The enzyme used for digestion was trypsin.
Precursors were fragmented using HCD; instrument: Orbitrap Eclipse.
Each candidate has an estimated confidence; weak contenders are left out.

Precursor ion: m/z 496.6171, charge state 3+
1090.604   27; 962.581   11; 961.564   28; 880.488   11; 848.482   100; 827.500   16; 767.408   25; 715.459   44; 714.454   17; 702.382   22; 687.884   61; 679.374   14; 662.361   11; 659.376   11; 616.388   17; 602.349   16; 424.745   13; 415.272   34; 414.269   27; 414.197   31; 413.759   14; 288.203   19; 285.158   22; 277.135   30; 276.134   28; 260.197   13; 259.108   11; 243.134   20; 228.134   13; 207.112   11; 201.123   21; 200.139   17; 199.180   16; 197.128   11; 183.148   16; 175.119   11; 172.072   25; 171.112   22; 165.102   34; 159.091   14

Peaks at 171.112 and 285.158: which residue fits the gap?
That is a gap of 114.046, so it matches asparagine (N) (residue mass 114.043).

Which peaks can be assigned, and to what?
m/z 260.197: y2
m/z 848.482: y7
m/z 424.745: y7^2
m/z 961.564: y8
m/z 1090.604: y9
m/z 602.349: y10^2
m/z 659.376: y11^2
m/z 687.884: y12^2
m/z 171.112: b2
m/z 285.158: b3
m/z 679.374: y12-NH3^2
m/z 662.361: b12-H2O^2
m/z 414.197: internal GNIE
m/z 702.382: internal PKDTFI

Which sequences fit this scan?
IGNIEIPKDTFIK (confidence 99%)

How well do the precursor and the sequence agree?
The m/z calculates to 496.6205, so the error is -6.8 ppm.

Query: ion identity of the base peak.
m/z 848.482 is labelled y7, which refers to the last 7 residues (PKDTFIK), charge 1+.

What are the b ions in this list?
b2 and b3.

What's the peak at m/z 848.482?
The peak at m/z 848.482 belongs to y7, i.e. the last 7 residues (PKDTFIK), charge 1+.